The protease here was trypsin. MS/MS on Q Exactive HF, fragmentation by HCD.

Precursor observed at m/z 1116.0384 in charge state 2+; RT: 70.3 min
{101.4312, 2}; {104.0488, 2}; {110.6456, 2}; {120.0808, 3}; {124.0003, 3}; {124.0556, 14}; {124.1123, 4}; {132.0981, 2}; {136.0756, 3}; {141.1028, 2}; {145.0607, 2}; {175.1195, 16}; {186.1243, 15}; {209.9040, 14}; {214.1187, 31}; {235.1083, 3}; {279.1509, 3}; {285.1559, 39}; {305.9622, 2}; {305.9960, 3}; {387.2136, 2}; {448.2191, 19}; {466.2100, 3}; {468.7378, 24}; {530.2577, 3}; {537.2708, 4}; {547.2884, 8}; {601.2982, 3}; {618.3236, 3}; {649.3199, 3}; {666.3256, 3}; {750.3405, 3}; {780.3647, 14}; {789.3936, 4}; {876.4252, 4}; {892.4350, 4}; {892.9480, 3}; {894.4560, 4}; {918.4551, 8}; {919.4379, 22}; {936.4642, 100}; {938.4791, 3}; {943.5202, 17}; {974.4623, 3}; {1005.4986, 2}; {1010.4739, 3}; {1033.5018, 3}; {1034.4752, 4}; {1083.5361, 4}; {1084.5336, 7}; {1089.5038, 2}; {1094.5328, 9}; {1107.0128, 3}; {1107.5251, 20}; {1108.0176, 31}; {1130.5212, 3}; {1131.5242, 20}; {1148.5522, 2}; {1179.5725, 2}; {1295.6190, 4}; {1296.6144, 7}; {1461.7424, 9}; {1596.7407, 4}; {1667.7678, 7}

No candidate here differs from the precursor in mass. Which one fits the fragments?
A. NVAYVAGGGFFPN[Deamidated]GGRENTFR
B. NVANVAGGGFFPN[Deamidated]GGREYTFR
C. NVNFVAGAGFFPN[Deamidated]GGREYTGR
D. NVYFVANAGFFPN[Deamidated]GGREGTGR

The answer is A, NVAYVAGGGFFPN[Deamidated]GGRENTFR.

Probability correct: 99%
Annotated peaks: {"120.0808": "immonium F", "136.0756": "immonium Y", "175.1195": "y1", "186.1243": "a2", "214.1187": "b2", "235.1083": "internal AY", "285.1559": "b3", "448.2191": "b4", "530.2577": "b5-NH3", "537.2708": "y4", "547.2884": "b5", "601.2982": "b6-NH3", "618.3236": "b6", "666.3256": "y5", "750.3405": "y13²⁺", "789.3936": "b9", "892.4350": "y17²⁺", "918.4551": "b10-H2O", "919.4379": "b10-NH3", "936.4642": "b10", "1034.4752": "y9-NH3", "1083.5361": "b11", "1107.0128": "prec-H2O²⁺", "1107.5251": "prec-NH3²⁺", "1108.0176": "prec-NH3²⁺ iso1", "1130.5212": "y10-H2O", "1131.5242": "y10-NH3", "1148.5522": "y10", "1295.6190": "b13", "1596.7407": "y15-NH3", "1667.7678": "y16-NH3"}